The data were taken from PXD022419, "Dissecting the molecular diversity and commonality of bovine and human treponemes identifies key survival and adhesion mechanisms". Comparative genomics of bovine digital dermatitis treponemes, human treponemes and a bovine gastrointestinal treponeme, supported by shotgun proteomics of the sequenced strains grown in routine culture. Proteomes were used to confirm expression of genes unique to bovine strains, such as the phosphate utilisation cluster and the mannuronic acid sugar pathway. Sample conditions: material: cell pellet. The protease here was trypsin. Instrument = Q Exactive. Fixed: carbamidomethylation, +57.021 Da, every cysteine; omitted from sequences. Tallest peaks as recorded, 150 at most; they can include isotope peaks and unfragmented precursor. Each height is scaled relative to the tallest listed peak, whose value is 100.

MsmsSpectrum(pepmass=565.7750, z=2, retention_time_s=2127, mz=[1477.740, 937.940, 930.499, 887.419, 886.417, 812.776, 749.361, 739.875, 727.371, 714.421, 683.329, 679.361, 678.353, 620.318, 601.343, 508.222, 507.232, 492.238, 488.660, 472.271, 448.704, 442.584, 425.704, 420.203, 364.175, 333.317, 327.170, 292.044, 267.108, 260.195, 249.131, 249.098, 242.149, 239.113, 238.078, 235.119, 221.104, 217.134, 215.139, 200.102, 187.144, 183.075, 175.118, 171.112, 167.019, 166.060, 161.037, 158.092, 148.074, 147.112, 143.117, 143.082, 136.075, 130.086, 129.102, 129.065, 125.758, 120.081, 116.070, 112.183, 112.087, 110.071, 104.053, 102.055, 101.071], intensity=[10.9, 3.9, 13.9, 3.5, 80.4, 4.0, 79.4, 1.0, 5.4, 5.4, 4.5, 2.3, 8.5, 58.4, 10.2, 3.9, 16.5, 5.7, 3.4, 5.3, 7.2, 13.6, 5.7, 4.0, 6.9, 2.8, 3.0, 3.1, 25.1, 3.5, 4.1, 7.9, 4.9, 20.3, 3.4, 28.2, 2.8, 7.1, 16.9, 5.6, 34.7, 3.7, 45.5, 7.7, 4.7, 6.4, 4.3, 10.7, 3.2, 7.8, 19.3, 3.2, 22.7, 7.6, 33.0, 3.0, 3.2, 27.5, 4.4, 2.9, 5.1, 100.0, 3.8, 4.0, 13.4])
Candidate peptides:
* FPHELSGGMR, 99%
PTMs: none
Formula: C49H75N15O14S
Share of listed intensity explained: 61%
Backbone bonds with an ion: 7 of 9
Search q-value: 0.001
Order taken from the database: G7-M9
What each peak is:
175.118 → y1
420.203 → y4
507.232 → y5
620.318 → y6
749.361 → y7
886.417 → y8
492.238 → y9(2+)
158.092 → y1-NH3
364.175 → b3-H2O
217.134 → a2
235.119 → int(PH)
239.113 → int(HE-CO)
249.098 → int(HE-H2O)
267.108 → int(HE)
102.055 → imm. E
104.053 → imm. M
110.071 → imm. H
112.087 → imm. R-NH3
120.081 → imm. F
887.419 → y8 iso1